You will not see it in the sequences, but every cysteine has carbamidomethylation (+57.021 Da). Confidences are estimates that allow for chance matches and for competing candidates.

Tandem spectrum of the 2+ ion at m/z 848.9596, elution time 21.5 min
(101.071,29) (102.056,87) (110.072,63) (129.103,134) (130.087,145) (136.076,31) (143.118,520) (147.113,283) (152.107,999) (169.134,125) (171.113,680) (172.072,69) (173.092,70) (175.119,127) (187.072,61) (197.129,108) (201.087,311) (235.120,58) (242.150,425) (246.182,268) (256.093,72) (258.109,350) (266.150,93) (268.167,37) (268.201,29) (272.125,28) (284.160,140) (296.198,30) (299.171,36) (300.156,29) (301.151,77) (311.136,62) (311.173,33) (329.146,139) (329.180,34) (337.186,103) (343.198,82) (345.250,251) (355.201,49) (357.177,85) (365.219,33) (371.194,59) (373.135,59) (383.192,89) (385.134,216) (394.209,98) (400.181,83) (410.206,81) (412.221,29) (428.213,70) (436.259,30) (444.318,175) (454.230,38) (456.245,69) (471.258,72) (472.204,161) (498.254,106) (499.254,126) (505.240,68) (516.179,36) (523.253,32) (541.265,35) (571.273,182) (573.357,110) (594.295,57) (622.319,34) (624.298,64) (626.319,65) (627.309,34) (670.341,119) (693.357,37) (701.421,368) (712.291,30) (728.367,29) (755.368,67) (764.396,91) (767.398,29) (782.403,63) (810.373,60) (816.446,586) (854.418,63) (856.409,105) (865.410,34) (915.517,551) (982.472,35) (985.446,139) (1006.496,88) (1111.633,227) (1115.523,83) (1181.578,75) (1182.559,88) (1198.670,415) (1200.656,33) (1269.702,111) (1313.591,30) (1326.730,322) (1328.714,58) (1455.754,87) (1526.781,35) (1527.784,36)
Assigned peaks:
m/z 102.056: immonium E
m/z 129.103: y1-H2O+
m/z 130.087: y1-NH3+
m/z 143.118: a2+
m/z 147.113: y1+
m/z 171.113: b2+
m/z 173.092: int AE-CO
m/z 187.072: int EG
m/z 201.087: int AE
m/z 242.150: b3+
m/z 246.182: y2+
m/z 258.109: int AEG
m/z 266.150: int SK[+68.0262]-H2O
m/z 268.201: int K[+68.0262]V-CO
m/z 272.125: int VDG
m/z 284.160: int SK[+68.0262]
m/z 296.198: int K[+68.0262]V
m/z 300.156: int VAE
m/z 329.146: int AEGA
m/z 337.186: int ASK[+68.0262]-H2O
m/z 343.198: a4+
m/z 345.250: y3+
m/z 355.201: int ASK[+68.0262]
m/z 357.177: int VAEG
m/z 371.194: b4+
m/z 373.135: int DGAE
m/z 383.192: b8-NH3++
m/z 410.206: b5-H2O+
m/z 412.221: int GASK[+68.0262]
m/z 428.213: b5+
m/z 444.318: y4+
m/z 471.258: a6+
m/z 498.254: int SK[+68.0262]VD
m/z 499.254: b6+
m/z 573.357: y5+
m/z 627.309: b13++
m/z 701.421: y7+
m/z 764.396: b8-H2O+
m/z 767.398: b16-NH3++
m/z 782.403: b8+
m/z 816.446: y8+
m/z 915.517: y9+
m/z 1111.633: y10+
m/z 1198.670: y11+
m/z 1269.702: y12+
m/z 1326.730: y13+
m/z 1455.754: y14+
Sequences that fit:
1. AVAEGASK[+68.0262]VDGAEVVVK [99%]
PTMs: crotonylation on K8
Formula: C74H125N19O26
Explained intensity: 65%
Backbone bonds with an ion: 14 of 16
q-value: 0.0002
Measured neutral mass: 1695.905 Da

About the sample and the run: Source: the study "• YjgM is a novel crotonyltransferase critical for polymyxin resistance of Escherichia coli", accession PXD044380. The biological material was derived from Escherichia coli. Recorded for this sample: material: whole-cell protein; genotype: wild type; extract: crotonyl-lysine peptide enrichment. Peptides were generated by digestion with trypsin. Instrument used: Q Exactive. Fragmentation used: HCD.